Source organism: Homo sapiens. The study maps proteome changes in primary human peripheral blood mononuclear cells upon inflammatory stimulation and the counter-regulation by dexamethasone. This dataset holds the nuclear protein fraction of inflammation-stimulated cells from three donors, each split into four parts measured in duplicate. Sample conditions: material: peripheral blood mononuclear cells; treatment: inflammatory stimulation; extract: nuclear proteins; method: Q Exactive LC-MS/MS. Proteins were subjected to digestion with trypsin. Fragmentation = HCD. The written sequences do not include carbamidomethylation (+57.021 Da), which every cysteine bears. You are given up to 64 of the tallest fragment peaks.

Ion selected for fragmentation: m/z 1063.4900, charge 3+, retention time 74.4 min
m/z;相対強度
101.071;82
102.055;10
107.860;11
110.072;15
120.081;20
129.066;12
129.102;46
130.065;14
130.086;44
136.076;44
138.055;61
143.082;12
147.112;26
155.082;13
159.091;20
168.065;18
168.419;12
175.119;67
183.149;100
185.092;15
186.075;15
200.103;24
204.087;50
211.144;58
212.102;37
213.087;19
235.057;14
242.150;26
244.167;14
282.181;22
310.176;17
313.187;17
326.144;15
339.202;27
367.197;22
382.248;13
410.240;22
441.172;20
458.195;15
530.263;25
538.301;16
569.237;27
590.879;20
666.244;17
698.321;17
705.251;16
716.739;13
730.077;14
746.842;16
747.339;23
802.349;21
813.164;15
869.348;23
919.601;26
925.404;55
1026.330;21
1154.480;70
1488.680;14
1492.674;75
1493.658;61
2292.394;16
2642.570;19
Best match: QTNNQNWGSQPIAQQPLQGGDHSGNYGYK with an M+1 precursor
ID confidence: more likely than not
Peaks accounted for:
a1	101.07
Imm-H	110.07
y1-H2O	129.10
y1-NH3	130.09
Imm-Y	136.08
y1	147.11
Imm-W	159.09
internal PI-CO	183.15
internal AQ	200.10
internal PI	211.14
b2-H2O	212.10
b2-NH3	213.09
internal LQ	242.15
internal PIA	282.18
y2	310.18
internal IAQ	313.19
b3-H2O	326.14
internal QPI	339.20
y3	367.20
internal QPIA	410.24
b4-NH3	441.17
b4	458.20
y4	530.26
b5-NH3	569.24
y13^2	698.32
y14^2	746.84
y14^2 isotope	747.34
y15-NH3^2	802.35
b7-NH3	869.35
y8	925.40
y11	1154.48
y14	1492.67